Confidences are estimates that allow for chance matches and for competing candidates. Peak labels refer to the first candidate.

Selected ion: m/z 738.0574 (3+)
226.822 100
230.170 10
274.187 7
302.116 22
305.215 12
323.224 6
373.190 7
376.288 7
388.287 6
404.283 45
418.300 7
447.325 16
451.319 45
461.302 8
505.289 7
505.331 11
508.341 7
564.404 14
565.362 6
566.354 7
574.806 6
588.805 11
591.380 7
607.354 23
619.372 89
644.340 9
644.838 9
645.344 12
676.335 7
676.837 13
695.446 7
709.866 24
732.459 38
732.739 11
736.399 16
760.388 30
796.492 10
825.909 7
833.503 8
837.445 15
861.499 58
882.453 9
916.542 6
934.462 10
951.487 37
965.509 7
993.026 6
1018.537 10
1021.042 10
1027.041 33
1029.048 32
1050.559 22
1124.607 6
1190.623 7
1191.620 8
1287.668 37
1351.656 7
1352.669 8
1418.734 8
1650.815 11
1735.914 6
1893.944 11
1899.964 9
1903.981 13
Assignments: 274.187 y2, 607.354 y5, 736.399 y6, 837.445 y7, 951.487 y8, 1050.559 y9, 1351.656 y12, 676.335 y12^2+, 404.283 b1, 505.331 b2, 619.372 b3, 732.459 b4, 861.499 b5, 934.462 y8-NH3, 1287.668 y12-CH4SO, 644.340 y12-CH4SO^2+, 376.288 a1, 591.380 a3, 833.503 a5, 302.116 int PGM[Oxidation], 305.215 whole tag, 644.838 y12-CH4SO^2+ iso1, 645.344 y12-CH4SO^2+ iso2, 1352.669 y12 iso1
First choice: [TMTpro]-VTNIEPGM[Oxidation]VNTEFSVVR
Conf.: 0.99
Modifications: a TMTpro tag on the N-terminus and oxidation on M8
Elemental formula: C90[13C]7H159N23[15N]2O31S
Monoisotopic mass: 2211.1530 Da
Intensity explained: 48%
Backbone bonds with an ion: 11 of 16
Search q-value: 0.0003
Source protein: Oxidoreductase (Bd1317, Q6MNE1)
Order taken from the database: P6-M8, F13-V15, V16-R17

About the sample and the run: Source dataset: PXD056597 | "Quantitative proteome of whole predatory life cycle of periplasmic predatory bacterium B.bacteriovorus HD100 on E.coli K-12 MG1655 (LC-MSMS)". The sample was sourced from Bdellovibrio bacteriovorus HD100. Conditions of this sample: strain: HD100 and K-12 MG1655; material: cell pellet; genotype: wild type; medium: Ca/HEPES buffer. Proteins were digested with trypsin. The experiment used Orbitrap Fusion Lumos as its mass spectrometer.